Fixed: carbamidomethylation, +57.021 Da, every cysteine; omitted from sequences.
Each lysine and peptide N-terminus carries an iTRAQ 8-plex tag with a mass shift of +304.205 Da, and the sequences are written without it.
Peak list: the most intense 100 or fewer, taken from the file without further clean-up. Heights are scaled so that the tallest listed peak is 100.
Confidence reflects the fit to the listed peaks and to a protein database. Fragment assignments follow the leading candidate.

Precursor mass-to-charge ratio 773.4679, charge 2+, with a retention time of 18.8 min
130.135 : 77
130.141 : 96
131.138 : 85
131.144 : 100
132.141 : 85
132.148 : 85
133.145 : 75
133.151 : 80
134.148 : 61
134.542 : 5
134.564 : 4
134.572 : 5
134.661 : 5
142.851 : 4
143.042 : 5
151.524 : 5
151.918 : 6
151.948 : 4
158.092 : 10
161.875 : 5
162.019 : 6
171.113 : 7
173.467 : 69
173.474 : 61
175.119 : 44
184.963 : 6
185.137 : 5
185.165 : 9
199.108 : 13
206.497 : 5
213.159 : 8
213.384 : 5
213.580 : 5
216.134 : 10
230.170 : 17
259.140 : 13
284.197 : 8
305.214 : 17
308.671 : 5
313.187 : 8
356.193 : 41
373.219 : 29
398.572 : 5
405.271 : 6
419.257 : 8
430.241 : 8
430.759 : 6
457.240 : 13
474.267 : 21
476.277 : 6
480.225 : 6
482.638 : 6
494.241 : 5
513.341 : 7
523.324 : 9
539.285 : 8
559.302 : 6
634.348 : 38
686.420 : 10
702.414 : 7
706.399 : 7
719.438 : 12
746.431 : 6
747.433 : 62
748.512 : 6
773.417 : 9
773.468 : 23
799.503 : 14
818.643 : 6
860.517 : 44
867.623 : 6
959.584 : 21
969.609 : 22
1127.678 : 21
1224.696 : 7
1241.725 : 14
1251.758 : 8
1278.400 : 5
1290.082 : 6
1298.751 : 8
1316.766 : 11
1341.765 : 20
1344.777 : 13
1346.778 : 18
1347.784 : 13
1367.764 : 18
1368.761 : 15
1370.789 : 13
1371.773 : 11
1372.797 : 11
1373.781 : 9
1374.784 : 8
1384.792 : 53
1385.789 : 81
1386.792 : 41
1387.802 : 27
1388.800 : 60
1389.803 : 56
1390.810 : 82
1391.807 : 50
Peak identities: 158.092 y1-NH3, 175.119 y1, 259.140 y2-NH3, 284.197 GII internal, 305.214 cleaved tag, 356.193 y3-NH3, 373.219 y3, 419.257 b1, 457.240 y4-NH3, 474.267 y4, 476.277 b2, 634.348 b4, 686.420 y6, 719.438 a5, 747.433 b5, 773.468 prec++, 799.503 y7, 860.517 b6, 959.584 b7, 969.609 y9, 1127.678 y11
Top hit: NGTGIIVITPTR, firm, 99%
PTMs: only the fixed ones
Elemental formula: C61[13C]7H120N19[15N]O20
Calculated monoisotopic mass: 1544.9193 Da
Cleavages seen: 10 of 11
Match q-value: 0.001
Protein match: ATP-dependent RNA helicase HAS1 (HAS1, Q03532)
Residues: 113-124
Protein's organism: Saccharomyces cerevisiae
Neutral mass: 1544.921 Da
Order not fixed by the main ion series: P10-T11

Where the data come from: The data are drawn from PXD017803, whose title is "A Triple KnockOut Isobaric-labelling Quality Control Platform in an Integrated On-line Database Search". The analysed material came from Saccharomyces cerevisiae. Digestion enzyme: trypsin. Ion dissociation was performed by HCD.